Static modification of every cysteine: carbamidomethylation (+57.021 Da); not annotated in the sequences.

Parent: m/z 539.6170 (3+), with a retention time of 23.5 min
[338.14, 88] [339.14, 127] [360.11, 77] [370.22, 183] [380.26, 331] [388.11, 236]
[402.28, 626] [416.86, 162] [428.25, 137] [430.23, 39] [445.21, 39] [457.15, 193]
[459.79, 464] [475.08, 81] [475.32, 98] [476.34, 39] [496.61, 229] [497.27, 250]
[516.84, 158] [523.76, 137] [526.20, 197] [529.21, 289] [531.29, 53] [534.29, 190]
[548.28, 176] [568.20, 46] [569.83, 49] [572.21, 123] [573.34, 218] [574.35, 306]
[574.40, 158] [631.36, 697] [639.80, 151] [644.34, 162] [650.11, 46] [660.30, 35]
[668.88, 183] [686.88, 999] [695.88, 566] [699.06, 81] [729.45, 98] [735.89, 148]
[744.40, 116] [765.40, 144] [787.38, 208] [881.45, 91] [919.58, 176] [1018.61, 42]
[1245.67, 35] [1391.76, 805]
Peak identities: 475.32 [y4], 574.40 [y5], 459.79 [y8++], 631.36 [y11++], 695.88 [y12++], 744.40 [y13++], 496.61 [y13+++], 686.88 [y12-H2O++], 735.89 [y13-NH3++], 338.14 [b3-H2O], 568.20 [b5-H2O], 360.11 [int EDD]
Best hit: EPEDDIDTKVSLKK
Est. probability: 0.90
Calculated mass: 1615.8305 Da; Bonds covered: 6 of 13; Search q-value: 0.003; Order taken from the database: D4-I6, D7-K9, S11-K14

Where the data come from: Sample species: Arabidopsis thaliana. Seedling proteins extracted in sucrose/Tris buffer, anti-GFP magnetic bead immunoprecipitation, DTT reduction, iodoacetamide alkylation, trypsin digestion; Easy-nLC 1200 coupled to timsTOF Pro LC-MS/MS. Recorded for this sample: material: seedlings; time: 10 days; extract: anti-GFP immunoprecipitation. The peptides result from digestion with trypsin. Fragment spectra were generated by CID and measured on timsTOF Pro.